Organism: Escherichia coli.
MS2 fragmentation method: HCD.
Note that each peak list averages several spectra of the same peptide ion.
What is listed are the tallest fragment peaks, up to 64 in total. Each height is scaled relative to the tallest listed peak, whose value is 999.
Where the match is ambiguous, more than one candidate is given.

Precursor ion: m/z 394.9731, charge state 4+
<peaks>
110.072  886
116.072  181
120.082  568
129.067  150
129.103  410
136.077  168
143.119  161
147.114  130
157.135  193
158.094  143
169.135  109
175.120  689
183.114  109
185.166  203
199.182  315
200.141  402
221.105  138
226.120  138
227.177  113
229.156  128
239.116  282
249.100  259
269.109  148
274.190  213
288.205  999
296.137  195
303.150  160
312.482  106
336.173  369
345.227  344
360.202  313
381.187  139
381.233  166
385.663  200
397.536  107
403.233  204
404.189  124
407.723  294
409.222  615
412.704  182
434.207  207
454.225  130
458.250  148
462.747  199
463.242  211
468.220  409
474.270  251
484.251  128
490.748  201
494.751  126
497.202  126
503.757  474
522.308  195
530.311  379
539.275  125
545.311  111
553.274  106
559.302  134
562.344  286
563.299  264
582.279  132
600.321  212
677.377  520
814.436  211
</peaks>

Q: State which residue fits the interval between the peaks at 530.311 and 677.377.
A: The step is 147.066; phenylalanine (F) has residue mass 147.068 and matches it.

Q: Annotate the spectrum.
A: imm(H) = 110.07, imm(F) = 120.08, y1-NH3 = 158.09, y1 = 175.12, b2-H2O = 221.11, b2 = 239.12, b3 = 296.14, y3 = 360.20, a4 = 381.23, y7^2 = 407.72, b4 = 409.22, y8-NH3^2 = 463.24, b5 = 522.31, y5 = 530.31, y6 = 677.38, y7 = 814.44

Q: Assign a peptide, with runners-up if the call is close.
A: HTGLLLQHFGINAR (0.99)